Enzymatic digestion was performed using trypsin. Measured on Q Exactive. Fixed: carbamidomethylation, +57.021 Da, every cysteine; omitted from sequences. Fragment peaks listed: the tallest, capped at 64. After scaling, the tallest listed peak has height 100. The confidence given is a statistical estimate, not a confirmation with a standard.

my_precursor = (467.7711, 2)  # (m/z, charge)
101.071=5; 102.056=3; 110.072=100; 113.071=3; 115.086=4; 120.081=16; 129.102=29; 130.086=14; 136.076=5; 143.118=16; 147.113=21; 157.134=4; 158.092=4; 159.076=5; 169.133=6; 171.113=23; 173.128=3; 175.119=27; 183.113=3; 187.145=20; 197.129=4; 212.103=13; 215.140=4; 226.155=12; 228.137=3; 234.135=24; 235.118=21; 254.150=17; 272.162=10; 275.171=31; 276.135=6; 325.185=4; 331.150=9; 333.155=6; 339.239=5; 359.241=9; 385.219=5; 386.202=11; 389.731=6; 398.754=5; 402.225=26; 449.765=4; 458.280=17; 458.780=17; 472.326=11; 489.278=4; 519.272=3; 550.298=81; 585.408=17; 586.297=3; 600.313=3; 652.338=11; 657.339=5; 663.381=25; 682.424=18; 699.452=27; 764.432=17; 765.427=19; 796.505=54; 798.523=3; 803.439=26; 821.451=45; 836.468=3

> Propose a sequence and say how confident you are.
LGTIFQGAK, probability 99%

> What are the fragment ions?
imm. Q 101.071
imm. F 120.081
y1-H2O 129.102
y1-NH3 130.086
a2 143.118
y1 147.113
b2 171.113
b3-H2O 254.150
b3 272.162
y3 275.171
FQG internal 333.155
y4-H2O 385.219
y4-NH3 386.202
y8-H2O^2 402.225
y5 550.298
y6 663.381
y7 764.432
y8-H2O 803.439
y8 821.451

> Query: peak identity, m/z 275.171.
The ion y3 gives the peak at m/z 275.171; it corresponds to the last 3 residues (GAK), charge 1+.

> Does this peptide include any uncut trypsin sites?
Zero missed sites.

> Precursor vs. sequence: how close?
From the calculated m/z, 467.7715, an error of -0.8 ppm follows.